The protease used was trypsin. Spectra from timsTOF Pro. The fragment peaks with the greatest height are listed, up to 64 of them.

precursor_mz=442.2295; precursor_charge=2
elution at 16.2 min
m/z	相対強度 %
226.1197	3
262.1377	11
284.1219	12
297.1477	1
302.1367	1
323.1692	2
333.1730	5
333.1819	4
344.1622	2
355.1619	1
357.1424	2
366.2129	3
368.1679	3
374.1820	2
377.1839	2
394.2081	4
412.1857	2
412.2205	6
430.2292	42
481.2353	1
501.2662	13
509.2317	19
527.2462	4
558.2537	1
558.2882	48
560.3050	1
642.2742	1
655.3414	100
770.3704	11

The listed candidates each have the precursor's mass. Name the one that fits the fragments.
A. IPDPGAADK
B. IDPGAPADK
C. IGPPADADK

Option B, IDPGAPADK. In terms of matched b and y ions, the counts are 4 for A, 7 for B and 3 for C.

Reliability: 0.99
Matched peaks: y7 (655.3414), y6 (558.2882), y4 (430.2292), int PGAPAD (509.2317), y5 (501.2662), int PAD (284.1219), y2 (262.1377), y8 (770.3704), y4-H2O (412.2205), y3 (333.1730), int PGAPA (394.2081), int PGA (226.1197), int PGAP (323.1692), int APAD (355.1619)